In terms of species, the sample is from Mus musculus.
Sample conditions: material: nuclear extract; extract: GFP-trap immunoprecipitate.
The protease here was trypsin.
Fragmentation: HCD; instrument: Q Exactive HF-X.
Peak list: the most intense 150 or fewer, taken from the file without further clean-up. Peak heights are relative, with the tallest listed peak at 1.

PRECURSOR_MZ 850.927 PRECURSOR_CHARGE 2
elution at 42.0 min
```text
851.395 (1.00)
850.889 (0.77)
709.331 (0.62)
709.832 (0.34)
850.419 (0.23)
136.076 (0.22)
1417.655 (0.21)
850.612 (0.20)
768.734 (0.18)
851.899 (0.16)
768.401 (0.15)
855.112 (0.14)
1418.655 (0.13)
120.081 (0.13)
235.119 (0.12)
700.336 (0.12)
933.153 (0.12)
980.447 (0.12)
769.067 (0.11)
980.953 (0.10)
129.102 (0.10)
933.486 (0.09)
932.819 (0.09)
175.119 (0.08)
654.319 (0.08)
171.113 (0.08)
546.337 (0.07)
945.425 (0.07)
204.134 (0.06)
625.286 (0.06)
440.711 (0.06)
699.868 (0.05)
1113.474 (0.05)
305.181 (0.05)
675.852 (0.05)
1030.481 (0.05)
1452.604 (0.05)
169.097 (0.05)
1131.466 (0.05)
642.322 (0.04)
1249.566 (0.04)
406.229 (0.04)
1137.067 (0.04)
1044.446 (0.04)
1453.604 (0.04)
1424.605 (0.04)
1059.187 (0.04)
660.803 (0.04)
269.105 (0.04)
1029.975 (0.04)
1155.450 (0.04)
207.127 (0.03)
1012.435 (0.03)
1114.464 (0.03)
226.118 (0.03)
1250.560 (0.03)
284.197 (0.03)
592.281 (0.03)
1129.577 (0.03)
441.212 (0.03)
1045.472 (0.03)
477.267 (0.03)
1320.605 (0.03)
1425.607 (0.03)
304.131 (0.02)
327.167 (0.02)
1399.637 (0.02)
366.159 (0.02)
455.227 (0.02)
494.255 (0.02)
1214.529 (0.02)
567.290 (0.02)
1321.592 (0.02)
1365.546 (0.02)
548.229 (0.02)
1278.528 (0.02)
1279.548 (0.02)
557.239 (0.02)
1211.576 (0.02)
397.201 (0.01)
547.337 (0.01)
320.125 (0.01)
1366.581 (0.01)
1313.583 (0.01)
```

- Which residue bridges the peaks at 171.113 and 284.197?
  Delta = 113.084; match: leucine or isoleucine (L/I) (residue mass 113.084).

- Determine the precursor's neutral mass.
  1699.839 Da [(m/z − 1.00728) × 2].

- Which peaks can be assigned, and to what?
  204.134: y2 +GK; 305.181: y3 +T; 406.229: y4 +T; 477.267: y5 +A; 1249.566: y12; 625.286: y12^2+; 1320.605: y13 +A; 660.803: y13^2+; 1417.655: y14 +P; 709.331: y14^2+; 171.113: b2 +GL; 284.197: b3 +I; 129.102: y1-H2O; 945.425: y9-H2O; 1399.637: y14-H2O; 226.118: internal-PAG; 304.131: internal-MAT; 327.167: internal-PAGT; 455.227: internal-PAGTQ; 592.281: internal-PAGTQH; 709.832: y14^2+ 13C; 1250.560: y12 13C; 1418.655: y14 13C

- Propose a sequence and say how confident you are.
  GLIPAGTQHSMMATTGK
Confidence: almost certain
Other candidates: none

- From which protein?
  Protein PRRC2C (Prrc2c, Q3TLH4), residues 2590 to 2606.

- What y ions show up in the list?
  y2, y3, y4, y5, y12, y13 and y14.